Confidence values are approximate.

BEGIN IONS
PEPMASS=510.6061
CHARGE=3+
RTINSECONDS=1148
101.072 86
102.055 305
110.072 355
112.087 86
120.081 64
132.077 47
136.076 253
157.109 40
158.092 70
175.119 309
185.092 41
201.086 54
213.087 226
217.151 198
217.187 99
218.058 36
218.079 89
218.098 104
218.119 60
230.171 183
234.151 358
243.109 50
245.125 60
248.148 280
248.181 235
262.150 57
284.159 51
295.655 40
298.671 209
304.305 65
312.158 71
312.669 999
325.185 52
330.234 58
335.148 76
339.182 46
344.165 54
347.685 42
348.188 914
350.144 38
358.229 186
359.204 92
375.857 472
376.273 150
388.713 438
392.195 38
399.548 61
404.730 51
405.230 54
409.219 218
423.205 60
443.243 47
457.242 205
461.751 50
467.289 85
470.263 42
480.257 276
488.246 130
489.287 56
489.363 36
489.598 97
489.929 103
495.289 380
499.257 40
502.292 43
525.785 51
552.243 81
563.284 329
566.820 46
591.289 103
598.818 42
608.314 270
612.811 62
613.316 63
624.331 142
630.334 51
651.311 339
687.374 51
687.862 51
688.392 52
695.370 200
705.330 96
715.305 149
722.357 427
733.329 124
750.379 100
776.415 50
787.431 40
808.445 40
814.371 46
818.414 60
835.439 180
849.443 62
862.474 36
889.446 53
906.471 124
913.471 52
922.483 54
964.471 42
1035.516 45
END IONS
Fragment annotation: 175.119: y1+ +R, 262.150: y2+ +S, 409.219: y3+ +F, 480.257: y4+ +A, 608.314: y5+ +Q, 722.357: y6+ +N, 835.439: y7+ +L, 906.471: y8+ +A, 1035.516: y9+ +E, 358.229: b1+ +[TMT6plex]-Q, 495.289: b2+ +H, 248.148: b2++, 624.331: b3+ +E, 312.669: b3++, 695.370: b4+ +A, 348.188: b4++, 808.445: b5+ +L, 404.730: b5++, 461.751: b6++ +N, 525.785: b7++ +Q, 157.109: y1-H2O+, 158.092: y1-NH3+, 245.125: y2-NH3+, 392.195: y3-NH3+, 591.289: y5-NH3+, 295.655: y5-H2O++, 705.330: y6-NH3+, 818.414: y7-NH3+, 889.446: y8-NH3+, 339.182: b4-H2O++, 330.234: a1+, 467.289: a2+, 201.086: int. EA, 243.109: int. NQ, 101.072: immonium Q, 102.055: immonium E, 110.072: immonium H, 112.087: immonium R-NH3, 120.081: immonium F, 230.171: cleaved tag
Likeliest peptide: [TMT6plex]-QHEALNQAFSR (almost certain)
Mods: a TMT 6/10/11-plex tag on the N-terminus
Bonds covered: 10 of 10
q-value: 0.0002
Taxon: Rattus norvegicus
Order not fixed by the main ion series: none

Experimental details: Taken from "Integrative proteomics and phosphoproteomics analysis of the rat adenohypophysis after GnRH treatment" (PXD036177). The biological source of the sample is Rattus norvegicus. Recorded for this sample: material: adenohypophysis; multiplexed conditions: negative control and GnRH (gonadorelin) treated. For digestion, trypsin was used. The peptide ions were fragmented by HCD; the mass spectrometer was Q Exactive HF.